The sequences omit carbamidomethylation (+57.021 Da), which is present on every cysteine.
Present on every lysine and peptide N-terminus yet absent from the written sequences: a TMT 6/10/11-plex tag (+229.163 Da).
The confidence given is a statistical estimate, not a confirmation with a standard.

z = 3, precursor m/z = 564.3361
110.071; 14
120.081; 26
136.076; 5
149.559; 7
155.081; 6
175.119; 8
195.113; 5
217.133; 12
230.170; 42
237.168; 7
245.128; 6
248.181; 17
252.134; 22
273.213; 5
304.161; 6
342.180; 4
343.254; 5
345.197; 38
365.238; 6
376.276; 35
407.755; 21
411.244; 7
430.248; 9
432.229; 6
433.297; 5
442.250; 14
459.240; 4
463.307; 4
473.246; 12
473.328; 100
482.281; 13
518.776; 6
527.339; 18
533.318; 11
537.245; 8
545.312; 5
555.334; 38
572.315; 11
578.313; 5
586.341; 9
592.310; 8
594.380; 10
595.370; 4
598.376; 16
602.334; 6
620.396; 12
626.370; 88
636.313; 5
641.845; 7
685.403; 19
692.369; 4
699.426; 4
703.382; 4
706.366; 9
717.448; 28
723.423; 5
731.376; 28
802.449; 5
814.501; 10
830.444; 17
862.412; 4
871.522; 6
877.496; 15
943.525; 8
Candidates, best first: {"DPIAPPGPPFPK": "firm, 99%"}
Modified residues: only the fixed ones
Chemical formula: C76[13C]8H129N15[15N]2O19
Precursor mass error: +0.3 ppm
Matched intensity: 65%
Neutral mass: 1689.986 Da
Stretches of unproven order: none
Fragment annotation: 120.081 (immonium F), 155.081 (int PG), 195.113 (int PP), 217.133 (int PF-28), 230.170 (cleaved tag), 237.168 (y2^2), 245.128 (int PF), 252.134 (int PPG), 342.180 (int PPF), 345.197 (b1), 376.276 (y1), 407.755 (y5^2), 442.250 (b2), 473.328 (y2), 527.339 (a3), 533.318 (y8^2), 555.334 (b3), 598.376 (a4), 620.396 (y3), 626.370 (b4), 717.448 (y4), 723.423 (b5), 814.501 (y5), 871.522 (y6), 877.496 (b7)

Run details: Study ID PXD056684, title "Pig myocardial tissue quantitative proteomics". Source species: Sus scrofa domesticus. Sample details: strain: Large White; material: myocardial tissue. Protease: trypsin. Acquired on Orbitrap Fusion with HCD.